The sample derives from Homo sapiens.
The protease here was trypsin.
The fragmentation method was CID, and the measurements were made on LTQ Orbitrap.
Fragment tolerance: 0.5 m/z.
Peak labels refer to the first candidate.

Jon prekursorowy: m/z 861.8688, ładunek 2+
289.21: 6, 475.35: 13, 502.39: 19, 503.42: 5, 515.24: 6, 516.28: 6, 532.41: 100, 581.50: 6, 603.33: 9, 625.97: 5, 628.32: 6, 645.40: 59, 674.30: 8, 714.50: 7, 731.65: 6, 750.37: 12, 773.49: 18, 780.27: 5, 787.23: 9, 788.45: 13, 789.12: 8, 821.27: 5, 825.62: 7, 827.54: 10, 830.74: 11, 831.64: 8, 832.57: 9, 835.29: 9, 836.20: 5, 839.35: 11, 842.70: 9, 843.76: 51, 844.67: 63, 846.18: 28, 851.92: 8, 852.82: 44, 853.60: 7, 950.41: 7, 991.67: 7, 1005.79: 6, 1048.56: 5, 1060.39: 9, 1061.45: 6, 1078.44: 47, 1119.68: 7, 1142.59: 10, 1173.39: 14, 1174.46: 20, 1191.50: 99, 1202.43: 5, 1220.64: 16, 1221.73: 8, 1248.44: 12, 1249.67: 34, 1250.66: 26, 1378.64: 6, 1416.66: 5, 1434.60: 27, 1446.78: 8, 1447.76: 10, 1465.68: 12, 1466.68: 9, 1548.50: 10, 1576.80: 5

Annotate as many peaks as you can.
mz,ion
532.41,y4
1191.50,b10
645.40,y5
1078.44,b9
852.82,precursor-H2O(2+)
1434.60,b12
1174.46,b10-NH3
773.49,y6
475.35,y3
1248.44,b11
1142.59,y9
1060.39,b9-H2O
950.41,b8
991.67,y8
515.24,y4-NH3
289.21,y2
581.50,b5
628.32,y5-NH3
1416.66,b12-H2O

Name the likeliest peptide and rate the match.
1. NIHESC[Trioxidation]MSQIGWNR, strong, 90%

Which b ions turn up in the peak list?
b5, b8, b9, b10, b11 and b12.

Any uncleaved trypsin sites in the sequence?
Missed sites: 0.

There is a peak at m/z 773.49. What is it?
m/z 773.49 represents y6, namely the last 6 residues (QIGWNR), charge 1+.